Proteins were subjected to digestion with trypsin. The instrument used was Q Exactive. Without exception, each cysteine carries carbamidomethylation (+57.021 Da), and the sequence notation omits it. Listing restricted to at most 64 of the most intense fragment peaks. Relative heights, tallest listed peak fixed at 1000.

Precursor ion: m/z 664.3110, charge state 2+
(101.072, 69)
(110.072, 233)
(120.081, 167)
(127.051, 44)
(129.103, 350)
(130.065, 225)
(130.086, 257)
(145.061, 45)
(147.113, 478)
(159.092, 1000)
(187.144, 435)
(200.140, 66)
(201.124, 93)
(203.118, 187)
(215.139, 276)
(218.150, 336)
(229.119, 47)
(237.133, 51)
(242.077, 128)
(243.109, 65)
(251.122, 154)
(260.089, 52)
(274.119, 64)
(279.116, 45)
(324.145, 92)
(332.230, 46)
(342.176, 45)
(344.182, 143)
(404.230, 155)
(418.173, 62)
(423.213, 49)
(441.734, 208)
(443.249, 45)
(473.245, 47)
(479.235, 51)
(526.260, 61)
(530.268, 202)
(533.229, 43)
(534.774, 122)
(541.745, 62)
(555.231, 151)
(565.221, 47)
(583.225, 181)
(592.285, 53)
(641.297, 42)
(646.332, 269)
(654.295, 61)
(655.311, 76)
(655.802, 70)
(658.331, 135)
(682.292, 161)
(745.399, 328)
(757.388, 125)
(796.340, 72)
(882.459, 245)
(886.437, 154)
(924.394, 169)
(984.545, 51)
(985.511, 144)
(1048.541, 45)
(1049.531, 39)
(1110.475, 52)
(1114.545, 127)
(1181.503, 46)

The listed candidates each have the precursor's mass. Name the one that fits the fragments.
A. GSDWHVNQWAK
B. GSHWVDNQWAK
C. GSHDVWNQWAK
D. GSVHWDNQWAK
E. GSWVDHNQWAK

Answer: A (GSDWHVNQWAK). The b and y ions that match come to 17 for A, 11 for B, 11 for C, 11 for D and 11 for E.

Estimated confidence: firm, 99%
Assignments:
- 147.113: y_1
- 218.150: y_2
- 404.230: y_3
- 646.332: y_5
- 745.399: y_6
- 882.459: y_7
- 441.734: y_7(2+)
- 534.774: y_8(2+)
- 592.285: y_9(2+)
- 145.061: b_2
- 260.089: b_3
- 583.225: b_5
- 682.292: b_6
- 796.340: b_7
- 924.394: b_8
- 1110.475: b_9
- 1181.503: b_10
- 129.103: y_1-H2O
- 130.086: y_1-NH3
- 200.140: y_2-H2O
- 201.124: y_2-NH3
- 526.260: y_8-NH3(2+)
- 127.051: b_2-H2O
- 242.077: b_3-H2O
- 565.221: b_5-H2O
- 555.231: a_5
- 654.295: a_6
- 655.311: precursor-H2O(2+)
- 655.802: precursor-NH3(2+)
- 237.133: int HV
- 243.109: int NQ
- 324.145: int WH
- 342.176: int VNQ
- 423.213: int WHV
- 479.235: int HVNQ
- 101.072: imm(Q)
- 110.072: imm(H)
- 159.092: imm(W)
Probable co-eluting peptide: TLEVEVQGPGSGR [z=2] - b_2 215.139, b_3 344.182, b_4 443.249, y_5 473.245, y_6 530.268, y_7 658.331, y_9 886.437, y_10 985.511, y_11 1114.545